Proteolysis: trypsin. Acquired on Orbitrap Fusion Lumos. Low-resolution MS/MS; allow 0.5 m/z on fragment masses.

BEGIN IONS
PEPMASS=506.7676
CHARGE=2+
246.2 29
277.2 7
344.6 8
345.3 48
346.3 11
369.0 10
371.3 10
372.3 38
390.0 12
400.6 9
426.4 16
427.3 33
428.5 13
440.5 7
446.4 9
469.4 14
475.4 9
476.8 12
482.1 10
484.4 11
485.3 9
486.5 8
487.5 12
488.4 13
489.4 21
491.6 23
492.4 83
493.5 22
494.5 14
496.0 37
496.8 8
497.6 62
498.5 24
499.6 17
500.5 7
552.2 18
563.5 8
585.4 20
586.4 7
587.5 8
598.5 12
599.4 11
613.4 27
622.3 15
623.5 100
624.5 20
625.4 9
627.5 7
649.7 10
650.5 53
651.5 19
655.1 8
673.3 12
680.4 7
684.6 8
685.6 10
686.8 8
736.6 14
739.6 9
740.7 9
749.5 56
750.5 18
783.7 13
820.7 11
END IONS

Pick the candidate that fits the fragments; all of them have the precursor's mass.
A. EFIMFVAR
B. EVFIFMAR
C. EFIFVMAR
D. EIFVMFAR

A fits best.

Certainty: 98%
Explained peaks:
623.5 y5
492.4 y4
497.6 precursor-H2O++
749.5 b6-H2O
345.3 y3
372.3 b3-H2O
246.2 y2
493.5 y4 iso1
624.5 y5 iso1
750.5 b6-H2O iso1
736.6 y6
369.0 y6++
277.2 b2